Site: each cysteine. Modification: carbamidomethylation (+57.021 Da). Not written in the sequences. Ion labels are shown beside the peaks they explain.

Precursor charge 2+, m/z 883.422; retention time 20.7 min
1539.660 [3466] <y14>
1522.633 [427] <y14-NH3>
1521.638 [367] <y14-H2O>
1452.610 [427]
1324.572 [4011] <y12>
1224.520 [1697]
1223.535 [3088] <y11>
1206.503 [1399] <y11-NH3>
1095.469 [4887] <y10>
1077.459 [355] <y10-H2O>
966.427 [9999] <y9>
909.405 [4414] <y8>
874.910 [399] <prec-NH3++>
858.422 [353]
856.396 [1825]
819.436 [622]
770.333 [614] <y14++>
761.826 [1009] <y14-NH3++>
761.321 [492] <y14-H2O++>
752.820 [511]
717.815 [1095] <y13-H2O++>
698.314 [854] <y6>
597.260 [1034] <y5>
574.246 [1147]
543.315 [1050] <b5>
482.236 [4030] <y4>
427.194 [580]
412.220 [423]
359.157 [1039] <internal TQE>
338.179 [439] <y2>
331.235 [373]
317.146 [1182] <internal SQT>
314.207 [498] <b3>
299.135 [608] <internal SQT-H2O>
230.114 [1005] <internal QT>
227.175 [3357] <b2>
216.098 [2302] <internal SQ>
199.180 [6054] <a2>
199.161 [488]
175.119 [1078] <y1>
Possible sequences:
1. IISQTQEGPNTDGSYR | 0.99
Modifications: none
Formula: C73H116N22O29
Explained intensity: 88%
Taxon: Psylliodes chrysocephalus

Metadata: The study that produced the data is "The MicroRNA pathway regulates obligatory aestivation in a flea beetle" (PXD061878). The sample comes from Psylliodes chrysocephalus. Recorded for this sample: material: whole body, adult females (pool of 4). The proteins had been digested by trypsin. These are HCD spectra acquired on Q Exactive.